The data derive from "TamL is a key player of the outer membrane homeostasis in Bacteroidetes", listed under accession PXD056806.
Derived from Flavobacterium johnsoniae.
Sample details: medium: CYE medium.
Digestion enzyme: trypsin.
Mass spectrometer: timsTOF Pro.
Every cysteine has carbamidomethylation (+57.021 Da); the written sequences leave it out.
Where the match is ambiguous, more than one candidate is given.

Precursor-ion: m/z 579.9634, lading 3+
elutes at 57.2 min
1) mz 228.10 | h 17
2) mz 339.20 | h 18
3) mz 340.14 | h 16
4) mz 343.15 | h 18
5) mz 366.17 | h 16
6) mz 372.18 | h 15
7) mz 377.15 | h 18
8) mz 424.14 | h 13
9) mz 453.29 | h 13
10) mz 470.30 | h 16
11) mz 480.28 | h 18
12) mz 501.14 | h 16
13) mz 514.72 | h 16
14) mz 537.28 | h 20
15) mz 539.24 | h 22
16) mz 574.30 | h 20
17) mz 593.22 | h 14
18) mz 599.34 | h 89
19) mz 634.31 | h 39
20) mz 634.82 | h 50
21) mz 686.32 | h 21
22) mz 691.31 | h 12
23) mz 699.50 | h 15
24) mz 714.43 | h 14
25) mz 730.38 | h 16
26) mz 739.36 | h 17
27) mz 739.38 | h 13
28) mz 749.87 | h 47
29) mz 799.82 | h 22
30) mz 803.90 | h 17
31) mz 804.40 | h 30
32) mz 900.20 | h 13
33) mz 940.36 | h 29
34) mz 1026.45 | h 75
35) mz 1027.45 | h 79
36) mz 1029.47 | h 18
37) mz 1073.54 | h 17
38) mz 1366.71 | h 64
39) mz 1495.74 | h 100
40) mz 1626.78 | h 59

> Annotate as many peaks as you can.
b3 (372.18); NFD internal (377.15); EVKI internal (470.30); y4 (539.24); b5 (599.34); y10(2+) (634.31); y10(2+) M+1 (634.82); y5 (686.32); b12(2+) (739.36); y13-H2O(2+) (803.90); y13-NH3(2+) (804.40); y8 (1026.45); y8 M+1 (1027.45); y11 (1366.71); y12 (1495.74)

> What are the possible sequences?
LEEVKIPENFDYNK
Certainty: 99%
Other possibilities: none close

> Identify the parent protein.
tRNA uridine 5-carboxymethylaminomethyl modification enzyme MnmG (mnmG, A5FL86), residues 567 to 580.

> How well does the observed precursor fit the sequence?
The error is +3.6 ppm, given a calculated m/z of 579.9613.